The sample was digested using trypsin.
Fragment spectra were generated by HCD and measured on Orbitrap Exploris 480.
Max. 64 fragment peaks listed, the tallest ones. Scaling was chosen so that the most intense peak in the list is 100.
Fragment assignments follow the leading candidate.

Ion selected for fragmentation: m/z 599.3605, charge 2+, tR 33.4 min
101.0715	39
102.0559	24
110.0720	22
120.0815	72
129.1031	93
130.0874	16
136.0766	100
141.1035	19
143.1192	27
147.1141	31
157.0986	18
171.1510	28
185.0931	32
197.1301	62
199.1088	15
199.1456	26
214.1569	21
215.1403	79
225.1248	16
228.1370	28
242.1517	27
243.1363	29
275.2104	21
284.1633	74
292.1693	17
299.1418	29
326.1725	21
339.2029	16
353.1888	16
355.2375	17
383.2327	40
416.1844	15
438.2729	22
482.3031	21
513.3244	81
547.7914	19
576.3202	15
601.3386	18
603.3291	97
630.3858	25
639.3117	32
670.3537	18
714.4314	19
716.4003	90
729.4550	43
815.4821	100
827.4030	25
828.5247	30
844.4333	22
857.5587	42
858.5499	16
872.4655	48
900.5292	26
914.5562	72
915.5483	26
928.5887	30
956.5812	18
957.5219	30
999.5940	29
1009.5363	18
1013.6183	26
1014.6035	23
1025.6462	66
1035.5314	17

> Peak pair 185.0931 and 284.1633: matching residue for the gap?
That is a gap of 99.0702, so it matches valine (V) (residue mass 99.0684).

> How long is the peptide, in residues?
11 residues.

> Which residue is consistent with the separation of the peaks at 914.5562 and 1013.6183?
Spacing 99.0621 -> valine (V), residue mass 99.0684.

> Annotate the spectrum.
603.3291 y(5), 716.4003 y(6) +L, 815.4821 y(7) +V, 914.5562 y(8) +V, 1013.6183 y(9) +V, 185.0931 b(2) +SP, 284.1633 b(3) +V, 383.2327 b(4) +V, 482.3031 b(5) +V, 157.0986 a(2), 355.2375 a(4), 120.0815 imm F

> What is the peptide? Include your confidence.
SPVVVLPSFPR
Est. probability: 99%

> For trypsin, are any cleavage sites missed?
None.

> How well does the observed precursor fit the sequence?
The theoretical m/z is 599.3531, which gives an error of +12.3 ppm.